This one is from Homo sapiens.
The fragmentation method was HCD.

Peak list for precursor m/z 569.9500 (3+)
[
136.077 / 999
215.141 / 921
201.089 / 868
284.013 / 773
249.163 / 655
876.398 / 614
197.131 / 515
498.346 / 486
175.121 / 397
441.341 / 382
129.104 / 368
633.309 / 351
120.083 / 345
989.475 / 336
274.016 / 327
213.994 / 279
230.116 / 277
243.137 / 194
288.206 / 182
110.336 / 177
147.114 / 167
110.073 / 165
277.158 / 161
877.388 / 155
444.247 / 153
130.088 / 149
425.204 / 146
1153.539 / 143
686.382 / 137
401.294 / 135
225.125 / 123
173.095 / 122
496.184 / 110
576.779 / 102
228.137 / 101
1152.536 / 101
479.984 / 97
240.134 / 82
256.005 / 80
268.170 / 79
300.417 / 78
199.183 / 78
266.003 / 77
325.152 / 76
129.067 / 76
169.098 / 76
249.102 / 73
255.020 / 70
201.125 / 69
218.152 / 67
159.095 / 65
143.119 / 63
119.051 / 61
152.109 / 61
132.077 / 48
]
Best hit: ELAELYINEHDYAK, firm
PTMs: none | Chemical formula: C77H114N18O26 | Precursor error: +7.6 ppm | Bonds covered: 7 of 13 | Protein match: ER membrane protein complex subunit 2 (EMC2, Q15006) | Position in protein: 160-173 | Taxon: Homo sapiens | Order not fixed by the main ion series: E1-L2, A3-L5, N8-E9, H10-Y12
Ions assigned:
imm(H) 110.073
y(1)-H2O 129.104
y(1)-NH3 130.088
imm(Y) 136.077
y(1) 147.114
y(2)-NH3 201.125
a(2) 215.141
y(2) 218.152
b(2)-H2O 225.125
b(2) 243.137
b(4)-H2O 425.204
internal-NEHD 496.184
y(9) 2+ 576.779
y(5) 633.309
y(7) 876.398
y(8) 989.475
y(9) 1152.536
y(9) isotope 1153.539